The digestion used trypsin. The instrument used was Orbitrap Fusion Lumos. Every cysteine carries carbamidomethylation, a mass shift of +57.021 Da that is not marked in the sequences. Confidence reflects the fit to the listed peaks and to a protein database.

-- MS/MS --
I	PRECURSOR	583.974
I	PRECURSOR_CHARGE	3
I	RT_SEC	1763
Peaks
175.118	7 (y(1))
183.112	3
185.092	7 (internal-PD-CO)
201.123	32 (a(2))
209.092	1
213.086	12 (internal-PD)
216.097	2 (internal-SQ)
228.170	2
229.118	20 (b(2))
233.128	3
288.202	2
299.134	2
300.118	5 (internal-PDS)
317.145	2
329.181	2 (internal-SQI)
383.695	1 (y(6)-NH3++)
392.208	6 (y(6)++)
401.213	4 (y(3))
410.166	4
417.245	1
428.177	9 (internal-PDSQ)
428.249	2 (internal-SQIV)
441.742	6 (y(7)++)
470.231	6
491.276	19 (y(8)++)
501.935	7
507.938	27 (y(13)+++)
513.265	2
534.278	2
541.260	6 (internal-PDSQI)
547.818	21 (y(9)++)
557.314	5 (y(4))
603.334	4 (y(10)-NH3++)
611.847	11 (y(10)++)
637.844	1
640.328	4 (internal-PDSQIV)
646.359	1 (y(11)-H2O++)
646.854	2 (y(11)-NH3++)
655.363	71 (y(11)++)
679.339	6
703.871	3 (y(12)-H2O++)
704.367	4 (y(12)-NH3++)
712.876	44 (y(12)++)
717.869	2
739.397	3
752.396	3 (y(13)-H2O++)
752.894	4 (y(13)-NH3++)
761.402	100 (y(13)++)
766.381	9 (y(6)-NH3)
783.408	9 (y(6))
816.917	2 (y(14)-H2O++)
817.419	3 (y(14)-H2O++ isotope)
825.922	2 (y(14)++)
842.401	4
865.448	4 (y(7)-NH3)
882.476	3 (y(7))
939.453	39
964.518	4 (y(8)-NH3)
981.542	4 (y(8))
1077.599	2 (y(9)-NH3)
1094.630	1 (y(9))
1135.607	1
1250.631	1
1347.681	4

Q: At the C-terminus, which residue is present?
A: R (arginine).

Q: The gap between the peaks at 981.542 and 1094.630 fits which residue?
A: Observed 113.088, residue mass 113.084, matched to leucine or isoleucine (L/I).

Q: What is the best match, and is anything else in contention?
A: VEPDSQIVVPERPER
Estimated confidence: very strong, 99%
Other candidates: -